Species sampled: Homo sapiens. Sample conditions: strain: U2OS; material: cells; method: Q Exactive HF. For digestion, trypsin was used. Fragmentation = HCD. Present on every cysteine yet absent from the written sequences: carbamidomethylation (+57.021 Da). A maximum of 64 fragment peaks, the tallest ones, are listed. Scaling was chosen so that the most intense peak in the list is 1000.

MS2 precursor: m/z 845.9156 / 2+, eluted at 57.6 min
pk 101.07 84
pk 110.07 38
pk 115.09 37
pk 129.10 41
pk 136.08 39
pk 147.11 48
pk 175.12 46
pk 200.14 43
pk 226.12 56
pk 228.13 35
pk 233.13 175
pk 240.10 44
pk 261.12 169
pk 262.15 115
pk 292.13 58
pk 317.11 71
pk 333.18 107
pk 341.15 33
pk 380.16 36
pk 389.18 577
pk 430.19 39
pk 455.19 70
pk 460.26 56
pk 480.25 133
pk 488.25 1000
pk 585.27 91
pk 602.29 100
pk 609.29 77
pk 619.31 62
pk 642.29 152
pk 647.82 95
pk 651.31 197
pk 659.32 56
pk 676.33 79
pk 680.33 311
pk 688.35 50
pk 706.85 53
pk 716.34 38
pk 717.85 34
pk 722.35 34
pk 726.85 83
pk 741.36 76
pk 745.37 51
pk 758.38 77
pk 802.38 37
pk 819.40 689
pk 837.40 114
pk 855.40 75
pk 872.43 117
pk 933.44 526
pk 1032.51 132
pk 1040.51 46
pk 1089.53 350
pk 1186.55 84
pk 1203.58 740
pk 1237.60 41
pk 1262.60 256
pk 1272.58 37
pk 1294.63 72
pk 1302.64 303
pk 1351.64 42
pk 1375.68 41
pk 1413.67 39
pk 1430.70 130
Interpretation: PYQVNGVNPAYPESR 0.99
Mass error: +3.3 ppm
Matched intensity: 76%
From protein: Protein C-ets-1 (ETS1, P14921)
Precursor neutral mass: 1689.817 Da
Peak assignments:
101.07: imm Q
136.08: imm Y
175.12: y1
200.14: internal-QV-CO
228.13: internal-QV
233.13: a2
261.12: b2
262.15: y2
292.13: internal-YQ
389.18: b3
460.26: a4
488.25: b4
585.27: b5-NH3
602.29: b5
642.29: b6-NH3
651.31: y5
659.32: b6
706.85: y13-H2O++
722.35: y6
741.36: b7-NH3
758.38: b7
802.38: y7-NH3
819.40: y7
837.40: p-NH3++
855.40: b8-NH3
872.43: b8
933.44: y8
1032.51: y9
1040.51: b10
1089.53: y10
1186.55: b11-NH3
1203.58: b11
1302.64: y12
1413.67: y13-NH3
1430.70: y13